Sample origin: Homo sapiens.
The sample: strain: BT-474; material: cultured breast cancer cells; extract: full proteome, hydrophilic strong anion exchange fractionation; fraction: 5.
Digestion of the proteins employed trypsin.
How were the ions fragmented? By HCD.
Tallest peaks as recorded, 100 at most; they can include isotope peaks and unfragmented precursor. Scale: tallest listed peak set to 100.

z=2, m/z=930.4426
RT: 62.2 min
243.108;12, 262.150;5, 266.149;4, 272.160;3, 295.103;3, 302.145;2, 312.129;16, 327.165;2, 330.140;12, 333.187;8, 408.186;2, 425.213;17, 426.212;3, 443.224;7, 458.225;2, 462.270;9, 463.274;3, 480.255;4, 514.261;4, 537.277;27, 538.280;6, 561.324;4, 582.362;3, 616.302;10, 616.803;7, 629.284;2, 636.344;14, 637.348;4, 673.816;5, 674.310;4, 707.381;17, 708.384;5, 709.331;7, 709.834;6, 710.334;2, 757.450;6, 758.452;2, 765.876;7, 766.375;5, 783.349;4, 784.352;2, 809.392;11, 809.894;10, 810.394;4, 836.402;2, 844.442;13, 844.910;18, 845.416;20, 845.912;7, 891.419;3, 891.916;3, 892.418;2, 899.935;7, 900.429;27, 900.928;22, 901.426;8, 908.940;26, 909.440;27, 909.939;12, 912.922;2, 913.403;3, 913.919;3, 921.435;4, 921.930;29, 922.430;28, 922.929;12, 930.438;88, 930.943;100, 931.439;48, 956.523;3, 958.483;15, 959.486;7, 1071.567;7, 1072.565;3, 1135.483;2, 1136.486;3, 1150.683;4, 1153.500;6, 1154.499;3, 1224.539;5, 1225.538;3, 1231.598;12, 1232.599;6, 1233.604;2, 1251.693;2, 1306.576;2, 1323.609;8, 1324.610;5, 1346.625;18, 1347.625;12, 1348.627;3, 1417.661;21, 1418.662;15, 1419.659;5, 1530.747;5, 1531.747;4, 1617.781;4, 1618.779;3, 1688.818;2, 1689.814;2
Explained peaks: 262.150 [y2 +SR]; 333.187 [y3 +A]; 480.255 [y4 +F]; 537.277 [y5 +G]; 636.344 [y6 +V]; 707.381 [y7 +A]; 844.442 [y8 +H]; 958.483 [y9 +N]; 1071.567 [y10 +L]; 1231.598 [y11 +C[Carbamidomethyl]]; 616.302 [y11 2+]; 1346.625 [y12 +D]; 673.816 [y12 2+]; 1417.661 [y13 +A]; 709.331 [y13 2+]; 1530.747 [y14 +L]; 765.876 [y14 2+]; 1617.781 [y15 +S]; 809.392 [y15 2+]; 1688.818 [y16 +A]; 844.910 [y16 2+]; 243.108 [b2 +[Carbamyl]-QA]; 330.140 [b3 +S]; 443.224 [b4 +L]; 514.261 [b5 +A]; 629.284 [b6 +D]; 1153.500 [b10]; 1224.539 [b11 +A]; 1323.609 [b12 +V]; 836.402 [y16-NH3 2+]; 312.129 [b3-H2O]; 425.213 [b4-H2O]; 1135.483 [b10-H2O]; 1136.486 [b10-NH3]; 1306.576 [b12-NH3]; 302.145 [a3]; 921.435 [p-H2O 2+]; 921.930 [p-NH3 2+]; 930.438 [p 2+]; 272.160 [int. ASL]; 538.280 [y5 iso1]; 616.803 [y11 2+ iso1]; 637.348 [y6 iso1]; 708.384 [y7 iso1]; 709.834 [y13 2+ iso1]; 710.334 [y13 2+ iso2]; 766.375 [y14 2+ iso1]; 809.894 [y15 2+ iso1]; 810.394 [y15 2+ iso2]; 845.416 [y16 2+ iso1]; 845.912 [y16 2+ iso2]; 922.430 [p-NH3 2+ iso1]; 922.929 [p-NH3 2+ iso2]; 930.943 [p 2+ iso1]; 931.439 [p 2+ iso2]; 959.486 [y9 iso1]; 1072.565 [y10 iso1]; 1154.499 [b10 iso1]; 1225.538 [b11 iso1]; 1232.599 [y11 iso1]; 1233.604 [y11 iso2]; 1324.610 [b12 iso1]; 1347.625 [y12 iso1]; 1348.627 [y12 iso2]; 1418.662 [y13 iso1]; 1419.659 [y13 iso2]; 1531.747 [y14 iso1]; 1618.779 [y15 iso1]; 1689.814 [y16 iso1]
Candidate: [Carbamyl]-QASLADC[Carbamidomethyl]LNHAVGFASR - 99%
Modified residues: carbamylation on the N-terminus and carbamidomethylation on C7
Molecular formula: C77H122N26O26S
Calculated monoisotopic mass: 1858.8744 Da
Error: -2.0 ppm
Protein's organism: Homo sapiens
Stretches of unproven order: S16-R17